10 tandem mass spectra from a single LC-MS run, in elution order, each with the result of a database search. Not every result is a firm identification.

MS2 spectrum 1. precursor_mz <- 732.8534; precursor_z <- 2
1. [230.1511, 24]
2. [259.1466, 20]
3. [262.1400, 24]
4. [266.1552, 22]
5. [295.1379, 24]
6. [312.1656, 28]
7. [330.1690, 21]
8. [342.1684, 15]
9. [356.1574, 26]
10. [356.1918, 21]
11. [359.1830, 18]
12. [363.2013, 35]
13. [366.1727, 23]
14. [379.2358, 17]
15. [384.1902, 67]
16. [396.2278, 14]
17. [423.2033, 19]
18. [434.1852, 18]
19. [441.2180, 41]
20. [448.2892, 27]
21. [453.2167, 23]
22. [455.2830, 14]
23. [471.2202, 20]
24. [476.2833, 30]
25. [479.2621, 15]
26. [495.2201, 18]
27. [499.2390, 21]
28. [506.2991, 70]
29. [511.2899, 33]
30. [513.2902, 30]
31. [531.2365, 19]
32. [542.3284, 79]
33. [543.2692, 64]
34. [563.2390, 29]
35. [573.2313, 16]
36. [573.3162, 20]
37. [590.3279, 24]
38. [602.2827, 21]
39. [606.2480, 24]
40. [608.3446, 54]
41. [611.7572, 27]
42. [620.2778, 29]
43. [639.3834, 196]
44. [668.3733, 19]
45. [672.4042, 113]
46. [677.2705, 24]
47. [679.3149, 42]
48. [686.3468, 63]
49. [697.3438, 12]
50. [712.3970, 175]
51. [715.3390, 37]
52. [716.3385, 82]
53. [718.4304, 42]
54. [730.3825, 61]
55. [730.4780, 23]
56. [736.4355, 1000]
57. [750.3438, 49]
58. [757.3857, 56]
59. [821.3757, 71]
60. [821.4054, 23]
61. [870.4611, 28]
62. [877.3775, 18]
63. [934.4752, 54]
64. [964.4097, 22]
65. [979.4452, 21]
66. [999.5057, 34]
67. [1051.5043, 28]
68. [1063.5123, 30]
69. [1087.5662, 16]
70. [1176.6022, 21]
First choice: NSSLELAAM(ox)EQQK
Certainty: probable, 90%
Next best: none in contention
Share of listed intensity explained: 14%
Precursor neutral mass: 1463.692 Da
Ions assigned: 821.3757 y7 | 384.1902 b4-H2O | 686.3468 y6-CH4SO | 757.3857 y7-CH4SO | 934.4752 y8 | 750.3438 y6 | 679.3149 y5 | 1063.5123 y9 | 1176.6022 y10 | 531.2365 b5 | 697.3438 b7-H2O

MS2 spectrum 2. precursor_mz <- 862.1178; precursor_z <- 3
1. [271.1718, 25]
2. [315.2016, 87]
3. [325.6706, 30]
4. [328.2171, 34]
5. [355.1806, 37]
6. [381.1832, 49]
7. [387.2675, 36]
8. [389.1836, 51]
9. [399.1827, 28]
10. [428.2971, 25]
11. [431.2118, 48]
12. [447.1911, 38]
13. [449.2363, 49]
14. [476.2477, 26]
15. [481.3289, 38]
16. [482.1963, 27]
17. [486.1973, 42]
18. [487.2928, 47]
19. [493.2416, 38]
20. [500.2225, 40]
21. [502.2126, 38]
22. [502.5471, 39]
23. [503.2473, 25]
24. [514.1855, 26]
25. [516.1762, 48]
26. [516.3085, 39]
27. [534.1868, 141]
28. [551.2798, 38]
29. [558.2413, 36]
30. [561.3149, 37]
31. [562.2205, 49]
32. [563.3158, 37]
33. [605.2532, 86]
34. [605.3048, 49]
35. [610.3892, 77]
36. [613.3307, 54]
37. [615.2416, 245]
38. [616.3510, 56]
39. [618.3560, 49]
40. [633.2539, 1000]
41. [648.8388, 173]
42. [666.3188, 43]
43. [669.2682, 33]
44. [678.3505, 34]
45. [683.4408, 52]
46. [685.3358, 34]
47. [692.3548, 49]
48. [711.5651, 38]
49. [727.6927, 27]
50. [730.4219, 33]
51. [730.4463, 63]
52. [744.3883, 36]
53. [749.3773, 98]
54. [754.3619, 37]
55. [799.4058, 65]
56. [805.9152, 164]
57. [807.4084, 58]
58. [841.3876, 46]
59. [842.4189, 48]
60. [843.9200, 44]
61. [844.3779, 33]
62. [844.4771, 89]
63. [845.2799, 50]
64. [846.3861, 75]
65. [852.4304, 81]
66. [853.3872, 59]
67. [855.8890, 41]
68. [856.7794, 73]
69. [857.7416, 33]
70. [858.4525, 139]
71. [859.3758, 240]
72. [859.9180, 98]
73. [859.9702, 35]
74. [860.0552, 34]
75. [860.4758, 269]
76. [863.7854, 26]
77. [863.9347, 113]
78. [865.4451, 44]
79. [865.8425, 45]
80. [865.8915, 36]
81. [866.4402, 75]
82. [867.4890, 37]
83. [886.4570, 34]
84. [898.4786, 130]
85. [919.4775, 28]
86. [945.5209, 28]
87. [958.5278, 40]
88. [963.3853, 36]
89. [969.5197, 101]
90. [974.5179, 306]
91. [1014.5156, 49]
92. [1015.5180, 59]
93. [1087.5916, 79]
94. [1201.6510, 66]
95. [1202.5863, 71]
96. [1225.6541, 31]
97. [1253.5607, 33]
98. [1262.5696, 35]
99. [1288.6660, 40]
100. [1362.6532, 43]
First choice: KYELHQVAQQASNIEDLTEVIR
Certainty: secure, 99%
Next best: none in contention
Share of listed intensity explained: 23%
Precursor neutral mass: 2583.332 Da
Ions assigned: 974.5179 y8 | 648.8388 b11 2+ | 805.9152 b14 2+ | 898.4786 b7 | 969.5197 b8 | 749.3773 b13 2+ | 1087.5916 y9 | 1201.6510 y10 | 799.4058 b6 | 730.4463 y6 | 613.3307 b10 2+ | 692.3548 b12 2+ | 843.9200 y15 2+ | 1288.6660 y11 | 516.3085 y4 | 744.3883 y13 2+ | 387.2675 y3 | 1225.6541 b10 | 476.2477 b8-H2O 2+ | 271.1718 y2-NH3

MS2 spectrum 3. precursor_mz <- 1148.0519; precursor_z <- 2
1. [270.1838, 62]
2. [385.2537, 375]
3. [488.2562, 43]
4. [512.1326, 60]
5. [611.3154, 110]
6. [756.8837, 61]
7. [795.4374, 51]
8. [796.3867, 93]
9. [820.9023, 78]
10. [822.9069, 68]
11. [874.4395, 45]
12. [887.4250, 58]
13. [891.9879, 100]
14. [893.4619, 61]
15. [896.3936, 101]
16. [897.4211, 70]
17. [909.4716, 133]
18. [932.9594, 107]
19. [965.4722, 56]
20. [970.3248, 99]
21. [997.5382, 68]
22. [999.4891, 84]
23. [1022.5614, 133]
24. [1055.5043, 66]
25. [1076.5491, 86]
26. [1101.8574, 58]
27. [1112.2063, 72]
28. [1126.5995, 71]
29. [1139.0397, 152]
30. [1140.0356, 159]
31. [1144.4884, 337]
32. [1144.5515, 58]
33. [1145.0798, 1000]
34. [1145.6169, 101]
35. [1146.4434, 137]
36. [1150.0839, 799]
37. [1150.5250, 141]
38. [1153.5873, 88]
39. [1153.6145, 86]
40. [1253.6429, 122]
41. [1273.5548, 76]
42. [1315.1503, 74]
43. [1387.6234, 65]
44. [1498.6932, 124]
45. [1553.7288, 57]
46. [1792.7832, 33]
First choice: GGASGPQQILIEGPLC(cam)EDYYK
Certainty: probable, 90%
Next best: none in contention
Share of listed intensity explained: 15%
Precursor neutral mass: 2294.089 Da
Ions assigned: 1144.4884 y9 | 1139.0397 prec-H2O 2+ | 1022.5614 b11 | 909.4716 b10 | 796.3867 b9 | 1055.5043 y18 2+

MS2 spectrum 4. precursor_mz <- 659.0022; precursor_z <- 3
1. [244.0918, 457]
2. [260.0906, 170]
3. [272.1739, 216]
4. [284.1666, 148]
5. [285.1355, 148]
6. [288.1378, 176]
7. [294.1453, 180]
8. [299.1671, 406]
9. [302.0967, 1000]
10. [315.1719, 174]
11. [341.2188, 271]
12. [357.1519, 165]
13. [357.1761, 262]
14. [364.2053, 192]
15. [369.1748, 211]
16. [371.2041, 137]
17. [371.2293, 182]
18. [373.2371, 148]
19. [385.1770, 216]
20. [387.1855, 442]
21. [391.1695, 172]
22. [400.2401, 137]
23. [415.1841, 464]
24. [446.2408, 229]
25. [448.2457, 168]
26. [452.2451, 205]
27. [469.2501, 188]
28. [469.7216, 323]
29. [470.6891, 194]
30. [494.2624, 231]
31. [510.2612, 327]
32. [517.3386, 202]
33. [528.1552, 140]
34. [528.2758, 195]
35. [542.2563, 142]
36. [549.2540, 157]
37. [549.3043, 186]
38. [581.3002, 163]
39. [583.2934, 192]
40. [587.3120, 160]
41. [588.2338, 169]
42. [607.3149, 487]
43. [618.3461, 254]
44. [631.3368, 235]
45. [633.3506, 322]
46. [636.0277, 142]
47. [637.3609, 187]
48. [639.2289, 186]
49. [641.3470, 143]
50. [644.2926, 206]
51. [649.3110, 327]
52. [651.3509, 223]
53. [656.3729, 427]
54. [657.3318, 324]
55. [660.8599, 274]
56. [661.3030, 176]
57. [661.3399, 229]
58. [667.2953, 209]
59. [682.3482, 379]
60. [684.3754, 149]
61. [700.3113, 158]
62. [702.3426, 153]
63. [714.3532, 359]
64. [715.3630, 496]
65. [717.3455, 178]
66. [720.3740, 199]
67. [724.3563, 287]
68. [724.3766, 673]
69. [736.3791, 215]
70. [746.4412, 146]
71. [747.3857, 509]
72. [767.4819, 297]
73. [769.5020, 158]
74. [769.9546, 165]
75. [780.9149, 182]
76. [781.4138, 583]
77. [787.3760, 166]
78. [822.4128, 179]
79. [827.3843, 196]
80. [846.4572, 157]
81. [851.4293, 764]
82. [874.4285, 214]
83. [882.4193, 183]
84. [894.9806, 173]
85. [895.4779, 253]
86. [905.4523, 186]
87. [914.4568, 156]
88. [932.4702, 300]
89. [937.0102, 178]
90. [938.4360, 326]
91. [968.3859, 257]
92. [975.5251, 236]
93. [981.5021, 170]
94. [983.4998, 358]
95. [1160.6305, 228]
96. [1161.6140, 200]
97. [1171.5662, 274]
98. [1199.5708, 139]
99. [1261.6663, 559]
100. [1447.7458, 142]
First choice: DADILWTSVQVDDELKK
Certainty: probable, 90%
Next best: none in contention
Share of listed intensity explained: 28%
Precursor neutral mass: 1973.985 Da
Ions assigned: 302.0967 b3 | 724.3766 y12 2+ | 1261.6663 y11 | 747.3857 y6 | 715.3630 y12-H2O 2+ | 415.1841 b4 | 387.1855 a4 | 714.3532 b6 | 983.4998 b9-H2O | 510.2612 b5-H2O | 895.4779 y15 2+ isotope | 631.3368 y11 2+ | 1160.6305 y10 | 517.3386 y4 | 528.2758 b5 | 780.9149 y13 2+ | 371.2293 internal ELK | 894.9806 y15 2+ | 846.4572 y7 | 1447.7458 y12

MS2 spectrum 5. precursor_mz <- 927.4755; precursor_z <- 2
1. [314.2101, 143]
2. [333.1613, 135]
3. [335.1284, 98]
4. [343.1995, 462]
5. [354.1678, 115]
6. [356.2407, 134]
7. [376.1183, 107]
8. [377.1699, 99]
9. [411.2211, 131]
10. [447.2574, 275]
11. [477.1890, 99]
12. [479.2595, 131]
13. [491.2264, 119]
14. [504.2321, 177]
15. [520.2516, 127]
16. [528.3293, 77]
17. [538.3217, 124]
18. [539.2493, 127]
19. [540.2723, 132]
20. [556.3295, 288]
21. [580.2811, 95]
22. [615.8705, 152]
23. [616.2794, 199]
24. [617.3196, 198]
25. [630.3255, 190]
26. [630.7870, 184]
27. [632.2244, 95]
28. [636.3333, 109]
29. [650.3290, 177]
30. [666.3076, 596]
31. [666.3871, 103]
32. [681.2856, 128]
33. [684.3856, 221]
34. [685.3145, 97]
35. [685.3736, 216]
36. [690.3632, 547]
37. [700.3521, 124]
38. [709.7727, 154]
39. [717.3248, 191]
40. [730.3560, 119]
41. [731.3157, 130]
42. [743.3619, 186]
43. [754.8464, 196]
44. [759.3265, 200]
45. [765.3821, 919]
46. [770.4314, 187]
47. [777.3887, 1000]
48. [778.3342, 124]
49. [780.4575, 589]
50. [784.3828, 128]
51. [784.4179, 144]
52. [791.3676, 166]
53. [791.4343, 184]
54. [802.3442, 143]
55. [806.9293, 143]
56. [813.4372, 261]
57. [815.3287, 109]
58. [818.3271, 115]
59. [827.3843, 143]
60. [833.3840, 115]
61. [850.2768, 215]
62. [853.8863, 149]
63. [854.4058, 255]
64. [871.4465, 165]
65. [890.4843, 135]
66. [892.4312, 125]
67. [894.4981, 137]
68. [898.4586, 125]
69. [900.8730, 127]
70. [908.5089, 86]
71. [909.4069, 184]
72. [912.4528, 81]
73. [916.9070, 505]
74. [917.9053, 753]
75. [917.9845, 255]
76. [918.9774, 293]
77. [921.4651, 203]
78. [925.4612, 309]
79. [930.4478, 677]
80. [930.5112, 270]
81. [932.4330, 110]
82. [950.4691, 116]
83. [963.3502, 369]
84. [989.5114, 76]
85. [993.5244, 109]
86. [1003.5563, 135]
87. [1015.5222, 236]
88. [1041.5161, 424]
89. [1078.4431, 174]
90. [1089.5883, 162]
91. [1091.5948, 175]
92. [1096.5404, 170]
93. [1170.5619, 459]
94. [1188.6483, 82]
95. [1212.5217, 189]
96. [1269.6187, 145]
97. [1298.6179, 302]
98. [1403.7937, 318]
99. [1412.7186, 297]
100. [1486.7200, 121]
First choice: LESLLQELYVSNSSSGK
Certainty: probable, 90%
Next best: none in contention
Share of listed intensity explained: 20%
Precursor neutral mass: 1852.936 Da
Ions assigned: 765.3821 y8 | 666.3076 y7 | 1170.5619 y11 | 1041.5161 y10 | 1298.6179 y12 | 918.9774 prec-NH3 2+ | 556.3295 b5 | 813.4372 b7 | 684.3856 b6 | 1089.5883 b9 | 538.3217 b5-H2O | 666.3871 b6-H2O | 908.5089 b8-H2O | 1188.6483 b10

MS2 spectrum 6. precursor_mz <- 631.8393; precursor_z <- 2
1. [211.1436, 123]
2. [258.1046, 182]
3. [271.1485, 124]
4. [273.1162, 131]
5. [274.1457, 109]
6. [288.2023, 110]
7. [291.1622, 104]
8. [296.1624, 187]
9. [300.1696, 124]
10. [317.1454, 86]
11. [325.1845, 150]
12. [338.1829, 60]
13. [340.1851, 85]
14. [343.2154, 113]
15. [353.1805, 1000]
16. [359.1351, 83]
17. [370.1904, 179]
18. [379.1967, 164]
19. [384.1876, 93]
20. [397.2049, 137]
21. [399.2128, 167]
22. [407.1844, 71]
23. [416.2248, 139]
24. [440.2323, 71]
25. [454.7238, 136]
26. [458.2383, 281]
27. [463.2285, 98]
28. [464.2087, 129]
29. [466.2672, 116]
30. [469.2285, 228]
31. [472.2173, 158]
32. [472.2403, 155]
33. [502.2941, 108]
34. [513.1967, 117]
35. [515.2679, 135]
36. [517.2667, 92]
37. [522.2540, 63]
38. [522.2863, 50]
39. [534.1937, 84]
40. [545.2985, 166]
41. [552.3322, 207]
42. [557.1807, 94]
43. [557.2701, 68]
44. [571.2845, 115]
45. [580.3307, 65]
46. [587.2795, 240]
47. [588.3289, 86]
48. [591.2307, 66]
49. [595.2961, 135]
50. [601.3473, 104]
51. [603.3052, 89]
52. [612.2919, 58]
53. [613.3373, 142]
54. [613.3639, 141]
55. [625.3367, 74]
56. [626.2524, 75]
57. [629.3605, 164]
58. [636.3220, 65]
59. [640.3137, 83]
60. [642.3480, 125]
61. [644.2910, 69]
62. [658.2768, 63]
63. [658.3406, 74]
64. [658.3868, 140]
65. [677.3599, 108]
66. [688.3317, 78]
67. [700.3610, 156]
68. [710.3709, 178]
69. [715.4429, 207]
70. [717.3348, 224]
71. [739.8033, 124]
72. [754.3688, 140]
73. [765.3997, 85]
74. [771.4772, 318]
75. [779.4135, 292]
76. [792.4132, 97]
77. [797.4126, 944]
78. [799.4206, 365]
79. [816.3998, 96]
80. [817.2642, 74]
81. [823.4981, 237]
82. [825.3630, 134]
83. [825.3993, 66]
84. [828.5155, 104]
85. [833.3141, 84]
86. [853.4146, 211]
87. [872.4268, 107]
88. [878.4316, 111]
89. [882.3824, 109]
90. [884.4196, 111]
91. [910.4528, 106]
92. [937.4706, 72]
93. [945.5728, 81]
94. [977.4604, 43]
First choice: (pyro)-QALGLPLEEPGR
Certainty: secure, 99%
Next best: none in contention
Share of listed intensity explained: 30%
Precursor neutral mass: 1261.664 Da
Ions assigned: 353.1805 b4 | 797.4126 y7 | 779.4135 y7-H2O | 458.2383 y4 | 587.2795 y5 | 469.2285 internal PLEE | 296.1624 b3 | 399.2128 y7 2+ | 545.2985 b6-H2O | 700.3610 y6 | 658.3868 b7-H2O | 466.2672 b5 | 340.1851 internal PLE | 440.2323 y4-H2O

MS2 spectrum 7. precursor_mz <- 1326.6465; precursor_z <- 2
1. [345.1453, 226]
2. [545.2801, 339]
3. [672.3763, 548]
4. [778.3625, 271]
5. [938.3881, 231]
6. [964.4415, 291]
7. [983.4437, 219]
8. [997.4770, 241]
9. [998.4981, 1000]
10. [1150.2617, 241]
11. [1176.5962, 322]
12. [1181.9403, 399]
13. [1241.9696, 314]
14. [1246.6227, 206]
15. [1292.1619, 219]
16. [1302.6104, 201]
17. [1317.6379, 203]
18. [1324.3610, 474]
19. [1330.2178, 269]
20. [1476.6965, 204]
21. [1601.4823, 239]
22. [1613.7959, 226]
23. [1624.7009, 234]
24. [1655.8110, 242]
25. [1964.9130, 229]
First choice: AIDLMYDAALVSSGFTPDNPAELGGK
Certainty: uncertain, 60%
Next best: other - uncertain, 40%
Precursor neutral mass: 2651.278 Da
Ions assigned: 1176.5962 b11 | 964.4415 b9 | 1655.8110 b16 | 997.4770 y10 | 1964.9130 b19-NH3 | 1476.6965 y15 | 1317.6379 prec-H2O 2+ | 1302.6104 y13

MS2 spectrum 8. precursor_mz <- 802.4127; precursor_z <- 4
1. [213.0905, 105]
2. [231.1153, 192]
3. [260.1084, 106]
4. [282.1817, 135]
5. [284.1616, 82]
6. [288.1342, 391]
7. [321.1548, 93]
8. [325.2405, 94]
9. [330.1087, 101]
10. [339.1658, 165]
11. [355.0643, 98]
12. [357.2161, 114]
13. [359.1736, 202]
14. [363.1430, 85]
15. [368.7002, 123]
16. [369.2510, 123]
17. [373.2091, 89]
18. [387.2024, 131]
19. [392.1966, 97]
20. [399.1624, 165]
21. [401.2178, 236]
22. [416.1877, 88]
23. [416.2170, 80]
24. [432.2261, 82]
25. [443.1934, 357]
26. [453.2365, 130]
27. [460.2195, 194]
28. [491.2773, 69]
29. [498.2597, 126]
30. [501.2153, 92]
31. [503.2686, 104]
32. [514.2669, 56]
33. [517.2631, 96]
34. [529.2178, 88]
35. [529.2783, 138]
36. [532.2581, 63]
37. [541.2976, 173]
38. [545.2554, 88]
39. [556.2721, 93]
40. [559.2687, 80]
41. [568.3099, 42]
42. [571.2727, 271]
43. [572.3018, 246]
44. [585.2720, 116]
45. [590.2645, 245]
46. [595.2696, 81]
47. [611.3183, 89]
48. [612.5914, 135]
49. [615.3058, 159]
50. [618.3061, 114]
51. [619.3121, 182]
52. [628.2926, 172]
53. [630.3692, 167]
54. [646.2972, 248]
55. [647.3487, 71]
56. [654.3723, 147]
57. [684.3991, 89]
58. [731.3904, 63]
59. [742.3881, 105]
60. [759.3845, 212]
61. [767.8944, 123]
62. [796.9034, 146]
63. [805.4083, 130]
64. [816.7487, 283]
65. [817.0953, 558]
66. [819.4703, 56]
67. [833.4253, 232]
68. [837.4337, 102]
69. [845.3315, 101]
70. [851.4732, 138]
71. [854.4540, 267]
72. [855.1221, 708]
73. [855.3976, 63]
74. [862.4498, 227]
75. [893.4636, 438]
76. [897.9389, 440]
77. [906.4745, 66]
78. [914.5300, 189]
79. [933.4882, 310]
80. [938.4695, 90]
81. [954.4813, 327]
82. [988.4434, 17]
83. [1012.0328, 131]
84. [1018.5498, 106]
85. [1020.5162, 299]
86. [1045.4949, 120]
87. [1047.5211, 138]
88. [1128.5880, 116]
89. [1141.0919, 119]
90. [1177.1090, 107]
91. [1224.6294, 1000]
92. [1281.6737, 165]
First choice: VMQTWLPASTALLEMMIFHLPSPHTAQR
Certainty: probable, 90%
Next best: none in contention
Share of listed intensity explained: 40%
Precursor neutral mass: 3205.622 Da
Ions assigned: 1224.6294 y22 2+ | 897.9389 y15 2+ | 893.4636 y8 | 443.1934 b4-NH3 | 954.4813 y16 2+ | 816.7487 y22 3+ | 854.4540 y23 3+ | 646.2972 b5 | 572.3018 y10 2+ | 401.2178 internal TWL | 833.4253 y14 2+ | 759.3845 b6 | 359.1736 b3 | 460.2195 b4 | 231.1153 b2 | 541.2976 internal PASTAL | 628.2926 b5-H2O | 1281.6737 b12-H2O | 529.2783 internal QTWL | 282.1817 internal LPA | 767.8944 y13 2+ | 618.3061 a5 | 392.1966 internal MIF | 373.2091 internal STAL | 432.2261 a4 | 731.3904 a6

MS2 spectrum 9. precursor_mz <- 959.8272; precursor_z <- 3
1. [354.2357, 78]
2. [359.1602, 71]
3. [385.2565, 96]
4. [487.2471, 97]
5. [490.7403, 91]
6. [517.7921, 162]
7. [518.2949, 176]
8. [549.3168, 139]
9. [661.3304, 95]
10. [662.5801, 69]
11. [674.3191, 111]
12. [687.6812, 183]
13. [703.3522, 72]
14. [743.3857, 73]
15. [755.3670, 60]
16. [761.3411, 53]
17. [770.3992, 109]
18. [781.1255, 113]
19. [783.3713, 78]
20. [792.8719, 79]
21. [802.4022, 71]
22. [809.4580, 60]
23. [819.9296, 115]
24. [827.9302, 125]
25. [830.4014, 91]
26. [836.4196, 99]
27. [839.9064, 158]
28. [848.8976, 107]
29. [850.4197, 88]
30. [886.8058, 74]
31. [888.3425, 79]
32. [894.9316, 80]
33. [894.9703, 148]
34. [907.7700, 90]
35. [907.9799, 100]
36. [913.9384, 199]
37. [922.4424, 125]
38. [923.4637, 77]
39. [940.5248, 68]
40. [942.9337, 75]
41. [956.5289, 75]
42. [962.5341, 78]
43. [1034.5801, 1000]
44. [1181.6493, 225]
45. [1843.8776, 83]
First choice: KDDPASFTLNPYFSLFPQFIFNLR
Certainty: probable, 90%
Next best: none in contention
Share of listed intensity explained: 52%
Precursor neutral mass: 2876.460 Da
Ions assigned: 1034.5801 y8 | 1181.6493 y9 | 913.9384 b16-NH3 2+ | 518.2949 y8 2+ isotope | 517.7921 y8 2+ | 839.9064 b15-H2O 2+ | 894.9703 y14 2+ | 549.3168 y4 | 922.4424 b16 2+ | 848.8976 b15 2+ | 1843.8776 b16 | 783.3713 b14-H2O 2+ | 359.1602 b3 | 755.3670 internal PYFSLF | 809.4580 y6 | 761.3411 b7

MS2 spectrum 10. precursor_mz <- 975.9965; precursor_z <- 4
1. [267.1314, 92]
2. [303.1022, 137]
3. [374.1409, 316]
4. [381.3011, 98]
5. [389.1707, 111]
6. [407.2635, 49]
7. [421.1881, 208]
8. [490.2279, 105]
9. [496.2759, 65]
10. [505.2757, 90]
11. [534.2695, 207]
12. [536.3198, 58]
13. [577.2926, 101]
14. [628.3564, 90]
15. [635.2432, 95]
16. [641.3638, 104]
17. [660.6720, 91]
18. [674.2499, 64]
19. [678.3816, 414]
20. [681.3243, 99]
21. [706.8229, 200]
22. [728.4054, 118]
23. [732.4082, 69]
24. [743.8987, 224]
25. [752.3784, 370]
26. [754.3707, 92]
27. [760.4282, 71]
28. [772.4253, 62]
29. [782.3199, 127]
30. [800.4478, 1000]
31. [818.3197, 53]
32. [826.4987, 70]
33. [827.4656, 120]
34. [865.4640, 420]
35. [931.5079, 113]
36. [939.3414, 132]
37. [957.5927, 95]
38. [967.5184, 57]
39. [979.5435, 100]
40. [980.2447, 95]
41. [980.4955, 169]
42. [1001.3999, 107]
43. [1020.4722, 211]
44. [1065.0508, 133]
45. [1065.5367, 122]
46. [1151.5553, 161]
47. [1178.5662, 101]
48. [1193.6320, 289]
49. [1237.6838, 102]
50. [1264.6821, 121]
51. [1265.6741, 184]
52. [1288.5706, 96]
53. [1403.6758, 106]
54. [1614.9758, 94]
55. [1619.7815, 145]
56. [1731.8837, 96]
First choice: APLDVIAFASLSLGMIYVGSC(cam)NEEVAQSIIFALMDR
Certainty: probable, 90%
Next best: none in contention
Share of listed intensity explained: 26%
Precursor neutral mass: 3899.957 Da
Ions assigned: 865.4640 y7 | 752.3784 y6 | 1193.6320 y10 | 1020.4722 y18 2+ | 421.1881 y3 | 534.2695 y4 | 1151.5553 y20 2+ | 1264.6821 y11 | 827.4656 b8 | 496.2759 b5 | 967.5184 b10-H2O

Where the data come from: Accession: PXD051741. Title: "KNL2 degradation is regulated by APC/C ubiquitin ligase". organism=Arabidopsis thaliana. The sample: extract: IgG bead affinity purification, in-gel tryptic digest. The peptides result from digestion with trypsin. Instrument: maXis.